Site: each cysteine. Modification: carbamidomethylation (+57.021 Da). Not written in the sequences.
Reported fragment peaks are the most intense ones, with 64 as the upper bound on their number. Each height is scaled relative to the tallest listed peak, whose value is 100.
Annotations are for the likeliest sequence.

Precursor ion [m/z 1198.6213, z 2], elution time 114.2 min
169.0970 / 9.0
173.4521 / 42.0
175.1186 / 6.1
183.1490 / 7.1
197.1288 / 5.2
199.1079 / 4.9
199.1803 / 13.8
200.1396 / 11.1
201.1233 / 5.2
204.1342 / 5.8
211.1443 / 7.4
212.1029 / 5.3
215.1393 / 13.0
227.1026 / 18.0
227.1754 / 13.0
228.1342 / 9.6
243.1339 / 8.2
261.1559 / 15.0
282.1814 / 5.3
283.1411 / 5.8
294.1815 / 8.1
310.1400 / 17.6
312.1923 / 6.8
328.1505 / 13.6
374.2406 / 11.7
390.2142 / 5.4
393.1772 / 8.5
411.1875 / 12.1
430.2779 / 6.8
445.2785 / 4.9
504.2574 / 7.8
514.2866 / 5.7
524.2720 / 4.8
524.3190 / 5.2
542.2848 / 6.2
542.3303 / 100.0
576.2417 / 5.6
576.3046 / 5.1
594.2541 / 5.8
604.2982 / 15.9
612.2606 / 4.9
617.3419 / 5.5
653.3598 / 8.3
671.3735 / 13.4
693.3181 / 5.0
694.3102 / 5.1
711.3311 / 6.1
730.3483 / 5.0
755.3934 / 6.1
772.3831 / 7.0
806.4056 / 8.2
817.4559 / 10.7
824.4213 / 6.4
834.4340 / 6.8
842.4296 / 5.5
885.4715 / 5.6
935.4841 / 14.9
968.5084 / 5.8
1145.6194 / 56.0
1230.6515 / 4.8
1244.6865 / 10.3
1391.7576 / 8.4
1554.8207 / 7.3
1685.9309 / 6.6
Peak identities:
  204.1342 y2 +GK
  261.1559 y3 +G
  374.2406 y4 +L
  445.2785 y5 +A
  542.3303 y6 +P
  671.3735 y7 +E
  834.4340 y8 +Y
  935.4841 y9 +T
  1145.6194 y11 +PI
  1244.6865 y12 +V
  1391.7576 y13 +F
  1554.8207 y14 +Y
  842.4296 b8
  653.3598 y7-H2O
  169.0970 b2-H2O
  283.1411 b3-H2O
  711.3311 b7-H2O
  824.4213 b8-H2O
  183.1490 int. PI-CO
  197.1288 int. VP
  199.1079 int. PE-CO
  211.1443 int. PI
  212.1029 int. NP
  215.1393 int. TL
  227.1026 int. PE
  228.1342 int. LGG
  282.1814 int. PAL
  294.1815 int. PIT-H2O
  310.1400 int. PET-H2O
  312.1923 int. PIT
  328.1505 int. PET
  542.2848 int. PETTL
  604.2982 int. PITYE
Peptide candidates:
- VSNPETTLYFVPITYEPALGGK, high, 99%
Chemical formula: C112H170N24O34; Precursor error: -1.3 ppm; Share of listed intensity explained: 64%; Bonds covered: 12 of 21; Protein match: Uncharacterized protein (HMPREF0397_1323, D5RDN8); Species: Fusobacterium nucleatum; Stretches of unproven order: V1-L8, P12-I13, G21-K22

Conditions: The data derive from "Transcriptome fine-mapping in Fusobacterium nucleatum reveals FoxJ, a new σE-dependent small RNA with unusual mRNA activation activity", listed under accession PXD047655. Sampled organism(s): Fusobacterium nucleatum subsp. nucleatum ATCC 23726. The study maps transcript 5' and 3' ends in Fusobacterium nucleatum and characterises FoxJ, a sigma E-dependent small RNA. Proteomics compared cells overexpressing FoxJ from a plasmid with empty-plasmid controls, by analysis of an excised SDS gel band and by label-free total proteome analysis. The sample: strain: ATCC 23726; material: cells; genome: NZ_CP028109.1. Digest: trypsin. Spectra were recorded on Orbitrap Fusion using HCD fragmentation.